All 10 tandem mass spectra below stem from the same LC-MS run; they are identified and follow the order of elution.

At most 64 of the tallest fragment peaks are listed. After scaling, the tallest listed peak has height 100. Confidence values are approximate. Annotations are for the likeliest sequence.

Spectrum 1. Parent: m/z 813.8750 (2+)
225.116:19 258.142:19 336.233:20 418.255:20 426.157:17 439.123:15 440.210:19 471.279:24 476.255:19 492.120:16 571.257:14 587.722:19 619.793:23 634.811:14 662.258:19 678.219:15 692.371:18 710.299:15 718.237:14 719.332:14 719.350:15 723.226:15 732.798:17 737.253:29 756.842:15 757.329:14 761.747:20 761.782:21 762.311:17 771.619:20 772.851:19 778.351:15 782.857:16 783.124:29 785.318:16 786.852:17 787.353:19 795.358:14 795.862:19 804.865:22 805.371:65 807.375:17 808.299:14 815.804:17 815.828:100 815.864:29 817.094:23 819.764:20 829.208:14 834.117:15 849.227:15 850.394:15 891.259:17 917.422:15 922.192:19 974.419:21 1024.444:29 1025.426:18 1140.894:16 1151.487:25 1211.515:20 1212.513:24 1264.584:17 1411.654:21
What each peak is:
mz,ion
1211.52,y11
1411.65,y13
719.35,b7
1151.49,b11
1264.58,b12
917.42,b9-H2O
804.87,parent-H2O++
805.37,parent-NH3++
1212.51,y11 isotope
Best match: KSTVSTDSESELESK [90%]
Precursor neutral mass: 1625.735 Da

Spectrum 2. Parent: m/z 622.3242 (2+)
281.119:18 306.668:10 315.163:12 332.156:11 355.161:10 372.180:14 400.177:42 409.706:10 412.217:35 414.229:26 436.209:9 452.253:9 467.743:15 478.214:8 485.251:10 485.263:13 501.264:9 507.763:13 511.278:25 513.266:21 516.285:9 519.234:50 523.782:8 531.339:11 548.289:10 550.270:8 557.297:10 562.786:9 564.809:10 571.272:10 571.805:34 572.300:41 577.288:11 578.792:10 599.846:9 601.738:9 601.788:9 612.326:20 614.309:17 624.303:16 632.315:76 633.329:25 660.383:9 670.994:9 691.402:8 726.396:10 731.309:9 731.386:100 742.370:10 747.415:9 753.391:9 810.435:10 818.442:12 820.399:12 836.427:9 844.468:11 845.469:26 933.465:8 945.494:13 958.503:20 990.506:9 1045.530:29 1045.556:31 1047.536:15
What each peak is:
mz,ion
519.23,y4
632.32,y5
731.39,y6
844.47,y7
958.50,y8
1045.56,y9
571.81,y10++
400.18,b4
513.27,b5
612.33,b6
372.18,y3-H2O
614.31,y5-H2O
414.23,y7-NH3++
562.79,y10-H2O++
836.43,b8-H2O
485.26,a5
315.16,int(SNL)
412.22,int(PSNL)
511.28,int(PSNLV)
Best match: TPSNLVIEENK [99%]
Precursor neutral mass: 1242.634 Da

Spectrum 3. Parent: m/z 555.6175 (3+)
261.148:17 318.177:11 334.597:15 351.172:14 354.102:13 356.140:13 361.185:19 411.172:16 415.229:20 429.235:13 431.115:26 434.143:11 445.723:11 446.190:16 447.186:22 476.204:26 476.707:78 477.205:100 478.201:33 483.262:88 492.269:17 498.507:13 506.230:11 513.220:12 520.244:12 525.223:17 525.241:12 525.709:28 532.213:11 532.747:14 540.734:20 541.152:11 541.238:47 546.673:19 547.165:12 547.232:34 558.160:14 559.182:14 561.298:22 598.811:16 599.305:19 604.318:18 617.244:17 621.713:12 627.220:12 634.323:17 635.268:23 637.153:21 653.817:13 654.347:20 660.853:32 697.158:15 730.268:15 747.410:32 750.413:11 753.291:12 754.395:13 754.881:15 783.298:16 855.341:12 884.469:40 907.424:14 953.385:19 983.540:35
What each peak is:
mz,ion
634.32,y5
747.41,y6
884.47,y7
983.54,y8
492.27,y8++
604.32,y10++
660.85,y11++
483.26,y8-H2O++
Best match: ASGELSHVHIQSMLR [90%]
Precursor neutral mass: 1663.831 Da

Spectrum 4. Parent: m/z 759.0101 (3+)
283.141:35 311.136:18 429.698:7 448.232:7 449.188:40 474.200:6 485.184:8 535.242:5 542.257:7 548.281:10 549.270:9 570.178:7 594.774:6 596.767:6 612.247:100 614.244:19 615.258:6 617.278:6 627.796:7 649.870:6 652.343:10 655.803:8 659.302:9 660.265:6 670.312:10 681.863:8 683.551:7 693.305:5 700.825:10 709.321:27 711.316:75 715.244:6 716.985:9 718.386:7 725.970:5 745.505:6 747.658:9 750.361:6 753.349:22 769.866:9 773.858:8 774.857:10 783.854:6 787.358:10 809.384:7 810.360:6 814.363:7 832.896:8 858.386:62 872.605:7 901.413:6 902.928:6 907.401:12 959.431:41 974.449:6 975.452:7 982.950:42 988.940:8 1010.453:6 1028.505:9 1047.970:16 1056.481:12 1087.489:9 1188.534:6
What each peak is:
mz,ion
449.19,y4
612.25,y5
711.32,y6
858.39,y7
429.70,y7++
959.43,y8
1087.49,y9
901.41,y16++
982.95,y17++
1056.48,y18++
311.14,b2
474.20,b3
1028.51,b9
1188.53,b10
594.77,b10++
709.32,b12++
535.24,y9-H2O++
615.26,y10-H2O++
1047.97,y18-NH3++
773.86,b13-H2O++
283.14,a2
Best match: YFYNAKAGLC(cam)QTFVYGGC(cam)R [99%]
Precursor neutral mass: 2274.008 Da

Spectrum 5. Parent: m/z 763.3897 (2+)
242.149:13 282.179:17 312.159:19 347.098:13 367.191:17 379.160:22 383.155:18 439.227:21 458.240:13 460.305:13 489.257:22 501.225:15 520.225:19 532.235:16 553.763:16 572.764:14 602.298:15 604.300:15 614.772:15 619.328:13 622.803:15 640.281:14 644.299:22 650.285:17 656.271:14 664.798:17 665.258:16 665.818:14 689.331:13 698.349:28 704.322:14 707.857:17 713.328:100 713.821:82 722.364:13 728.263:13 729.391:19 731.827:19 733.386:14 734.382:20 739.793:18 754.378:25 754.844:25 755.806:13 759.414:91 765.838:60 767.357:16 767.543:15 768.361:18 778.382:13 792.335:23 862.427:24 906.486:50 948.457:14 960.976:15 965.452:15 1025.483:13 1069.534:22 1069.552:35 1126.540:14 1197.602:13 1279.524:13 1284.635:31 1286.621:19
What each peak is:
mz,ion
460.31,y4
759.41,y7
906.49,y8
1069.55,y9
1197.60,y10
1284.64,y11
242.15,b2
767.36,b6
698.35,y12-NH3++
312.16,b3-NH3
439.23,b4-H2O
602.30,b5-H2O
754.38,parent-H2O++
379.16,int(SQY)
Best match: LQSQYFPDSITVK [99%]
Precursor neutral mass: 1524.765 Da
Likely co-fragmented peptide: VPDSTYEMIGGLDK/2 at m/z 762.86, with y7 733.39, b7 792.34, y8 862.43, y9 1025.48, y10 1126.54

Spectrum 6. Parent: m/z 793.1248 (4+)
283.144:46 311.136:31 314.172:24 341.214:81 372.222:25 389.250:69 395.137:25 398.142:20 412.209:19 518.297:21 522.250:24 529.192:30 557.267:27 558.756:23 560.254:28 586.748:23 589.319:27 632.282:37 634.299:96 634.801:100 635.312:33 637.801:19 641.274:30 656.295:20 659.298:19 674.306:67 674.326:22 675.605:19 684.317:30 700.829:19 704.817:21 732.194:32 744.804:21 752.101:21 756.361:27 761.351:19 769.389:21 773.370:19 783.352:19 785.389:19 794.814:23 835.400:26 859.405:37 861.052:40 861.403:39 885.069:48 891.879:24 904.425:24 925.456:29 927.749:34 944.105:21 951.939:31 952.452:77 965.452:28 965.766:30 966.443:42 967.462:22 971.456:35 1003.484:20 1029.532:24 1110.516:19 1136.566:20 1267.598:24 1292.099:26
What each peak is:
mz,ion
341.21,y3
769.39,y6
557.27,y9++
1267.60,y11
634.30,y11++
861.05,y23+++
927.75,y25+++
965.45,y26+++
756.36,y27++++
389.25,b3
518.30,b4
589.32,b5
558.76,b10++
951.94,b17++
967.46,y8-H2O
372.22,b3-NH3
641.27,int(PDADEL)
674.31,int(PKGEFD)
634.80,y11++ isotope
Best match: FKLEAPDADELPKGEFDPGQDTYQHPPK [90%]
Precursor neutral mass: 3168.470 Da

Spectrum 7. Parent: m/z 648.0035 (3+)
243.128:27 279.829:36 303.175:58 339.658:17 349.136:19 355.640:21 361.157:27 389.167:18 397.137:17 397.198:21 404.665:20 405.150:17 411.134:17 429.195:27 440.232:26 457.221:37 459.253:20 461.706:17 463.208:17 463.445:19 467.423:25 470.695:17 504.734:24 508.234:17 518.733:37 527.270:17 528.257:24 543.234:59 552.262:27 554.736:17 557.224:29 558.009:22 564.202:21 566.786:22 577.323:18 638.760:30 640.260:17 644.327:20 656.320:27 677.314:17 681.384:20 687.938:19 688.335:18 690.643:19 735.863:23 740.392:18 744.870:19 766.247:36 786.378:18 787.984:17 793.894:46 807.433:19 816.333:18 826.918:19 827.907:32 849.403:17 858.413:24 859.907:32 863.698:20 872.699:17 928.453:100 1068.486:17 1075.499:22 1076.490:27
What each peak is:
mz,ion
303.18,y2
440.23,y3
527.27,y4
928.45,y8
1075.50,y9
793.89,y14++
858.41,y15++
849.40,y15-H2O++
Best match: IIEVIDAIM(ox)TTAQSHQR [90%]
Precursor neutral mass: 1940.989 Da

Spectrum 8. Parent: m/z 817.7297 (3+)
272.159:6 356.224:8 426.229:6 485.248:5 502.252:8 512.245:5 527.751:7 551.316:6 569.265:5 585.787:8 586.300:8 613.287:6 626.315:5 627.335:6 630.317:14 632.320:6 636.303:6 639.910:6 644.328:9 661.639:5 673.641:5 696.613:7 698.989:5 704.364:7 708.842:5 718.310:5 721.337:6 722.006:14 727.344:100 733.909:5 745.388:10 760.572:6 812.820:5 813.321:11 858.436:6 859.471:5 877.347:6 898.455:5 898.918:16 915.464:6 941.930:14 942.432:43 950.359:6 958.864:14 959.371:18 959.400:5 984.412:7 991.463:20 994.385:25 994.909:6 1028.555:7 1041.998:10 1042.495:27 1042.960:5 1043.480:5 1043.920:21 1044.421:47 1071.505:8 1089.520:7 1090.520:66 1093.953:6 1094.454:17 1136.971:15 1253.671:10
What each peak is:
mz,ion
485.25,y3
632.32,y4
745.39,y5
941.93,y16++
991.46,y17++
1042.00,y18++
1090.52,y19++
727.34,y19+++
272.16,b3
551.32,b6-H2O
Best match: TGIPTVSSTSHSHGEDLLFFYR [90%]
Precursor neutral mass: 2450.167 Da

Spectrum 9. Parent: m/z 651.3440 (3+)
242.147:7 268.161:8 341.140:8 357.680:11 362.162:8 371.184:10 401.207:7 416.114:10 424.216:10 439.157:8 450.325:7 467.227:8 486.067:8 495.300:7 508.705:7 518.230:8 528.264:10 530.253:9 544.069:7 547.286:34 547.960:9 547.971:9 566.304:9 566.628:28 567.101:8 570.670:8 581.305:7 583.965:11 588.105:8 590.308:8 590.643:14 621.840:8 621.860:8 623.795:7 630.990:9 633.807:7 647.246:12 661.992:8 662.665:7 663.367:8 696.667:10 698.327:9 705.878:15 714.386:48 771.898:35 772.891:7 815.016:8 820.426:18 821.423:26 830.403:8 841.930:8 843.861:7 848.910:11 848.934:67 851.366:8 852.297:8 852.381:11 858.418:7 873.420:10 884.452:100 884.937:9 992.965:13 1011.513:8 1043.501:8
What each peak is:
mz,ion
714.39,y12++
771.90,y13++
820.43,y14++
848.93,y15++
884.45,y16++
705.88,y12-NH3++
242.15,int(LAG)
341.14,int(PDQ)
Best match: ALAGPDQGITEILMNRPR [90%]
Precursor neutral mass: 1951.010 Da

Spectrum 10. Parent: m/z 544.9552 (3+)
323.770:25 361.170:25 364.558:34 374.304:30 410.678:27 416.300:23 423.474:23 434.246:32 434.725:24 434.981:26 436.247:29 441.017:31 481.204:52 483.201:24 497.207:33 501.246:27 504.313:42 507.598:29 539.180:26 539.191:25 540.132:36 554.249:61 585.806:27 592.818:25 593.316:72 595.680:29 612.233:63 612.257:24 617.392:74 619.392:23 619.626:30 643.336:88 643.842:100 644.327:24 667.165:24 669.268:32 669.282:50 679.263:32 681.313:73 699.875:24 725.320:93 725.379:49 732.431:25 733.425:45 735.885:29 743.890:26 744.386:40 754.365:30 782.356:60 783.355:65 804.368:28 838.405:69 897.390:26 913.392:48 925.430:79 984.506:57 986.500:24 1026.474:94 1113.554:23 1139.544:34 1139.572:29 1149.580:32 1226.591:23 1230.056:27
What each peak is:
mz,ion
504.31,y4
617.39,y5
732.43,y6
984.51,y8
592.82,y10++
643.34,y11++
699.88,y12++
743.89,b13++
643.84,y11++ isotope
744.39,b13++ isotope
Best match: FSITSIDHDLMLIK [90%]
Precursor neutral mass: 1631.844 Da

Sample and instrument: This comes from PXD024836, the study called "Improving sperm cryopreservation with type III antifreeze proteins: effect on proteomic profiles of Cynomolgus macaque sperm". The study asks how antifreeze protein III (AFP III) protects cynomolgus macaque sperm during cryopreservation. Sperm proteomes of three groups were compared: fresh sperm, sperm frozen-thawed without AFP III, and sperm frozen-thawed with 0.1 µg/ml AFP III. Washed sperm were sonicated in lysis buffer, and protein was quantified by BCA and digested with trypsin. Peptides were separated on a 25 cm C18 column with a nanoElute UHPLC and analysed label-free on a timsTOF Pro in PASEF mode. Sample conditions: organism: Macaca fascicularis; material: sperm. Cleaved with trypsin. MS instrument: timsTOF Pro.